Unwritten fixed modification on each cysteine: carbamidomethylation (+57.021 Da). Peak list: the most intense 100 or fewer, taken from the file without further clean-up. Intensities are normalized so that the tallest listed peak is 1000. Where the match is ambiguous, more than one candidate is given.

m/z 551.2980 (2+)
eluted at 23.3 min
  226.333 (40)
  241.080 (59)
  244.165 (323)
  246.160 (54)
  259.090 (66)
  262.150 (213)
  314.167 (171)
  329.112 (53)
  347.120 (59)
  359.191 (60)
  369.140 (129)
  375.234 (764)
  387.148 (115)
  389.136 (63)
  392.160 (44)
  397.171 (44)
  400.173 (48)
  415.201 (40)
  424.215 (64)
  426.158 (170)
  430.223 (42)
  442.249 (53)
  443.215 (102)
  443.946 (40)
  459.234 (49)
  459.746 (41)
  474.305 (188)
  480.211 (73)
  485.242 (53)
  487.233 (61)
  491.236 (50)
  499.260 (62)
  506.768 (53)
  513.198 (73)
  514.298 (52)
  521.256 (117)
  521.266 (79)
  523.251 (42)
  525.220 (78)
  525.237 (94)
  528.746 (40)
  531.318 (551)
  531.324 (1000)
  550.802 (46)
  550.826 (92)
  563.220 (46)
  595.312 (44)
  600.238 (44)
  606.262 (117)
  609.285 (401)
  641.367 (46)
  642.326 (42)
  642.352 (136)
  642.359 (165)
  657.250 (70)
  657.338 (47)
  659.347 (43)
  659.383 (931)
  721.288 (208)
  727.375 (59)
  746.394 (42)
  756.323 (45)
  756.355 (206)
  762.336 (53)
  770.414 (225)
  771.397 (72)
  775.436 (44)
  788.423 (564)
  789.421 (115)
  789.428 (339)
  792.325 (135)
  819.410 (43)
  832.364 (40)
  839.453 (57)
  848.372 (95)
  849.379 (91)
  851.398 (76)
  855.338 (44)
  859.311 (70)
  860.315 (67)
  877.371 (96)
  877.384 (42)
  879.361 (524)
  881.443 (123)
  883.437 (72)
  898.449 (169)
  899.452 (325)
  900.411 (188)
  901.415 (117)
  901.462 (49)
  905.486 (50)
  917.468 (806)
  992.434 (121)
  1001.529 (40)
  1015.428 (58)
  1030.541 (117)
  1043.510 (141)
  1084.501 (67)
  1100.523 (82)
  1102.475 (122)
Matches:
1) ALEEQGVISR, probability 0.99
Modifications: none
Bonds covered: 8 of 9
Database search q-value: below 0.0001
Protein: AsnC-family transcriptional regulator (CCNA_03688, A0A0H3CFN2)
Protein's organism: Caulobacter vibrioides
Observed mass: 1100.581 Da
Order not fixed by the main ion series: S9-R10
Ion assignments: y2 = 262.150, y3 = 375.234, y4 = 474.305, y5 = 531.324, y6 = 659.383, y7 = 788.423, y8 = 917.468, y8^2 = 459.234, y9 = 1030.541, b3 = 314.167, b4 = 443.215, b7 = 727.375, y5-NH3 = 514.298, y6-H2O = 641.367, y6-NH3 = 642.359, y7-H2O = 770.414, y7-NH3 = 771.397, y8-H2O = 899.452, y9-H2O^2 = 506.768, internal-EE-H2O = 241.080, internal-EE = 259.090, internal-EEQ-H2O = 369.140, internal-EEQ = 387.148, y7 13C = 789.421, y7 13C = 789.428

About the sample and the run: Origin (species): Caulobacter vibrioides NA1000. Conditions of this sample: strain: NA1000; material: whole cells. Cleaved with trypsin. Instrument: timsTOF Pro.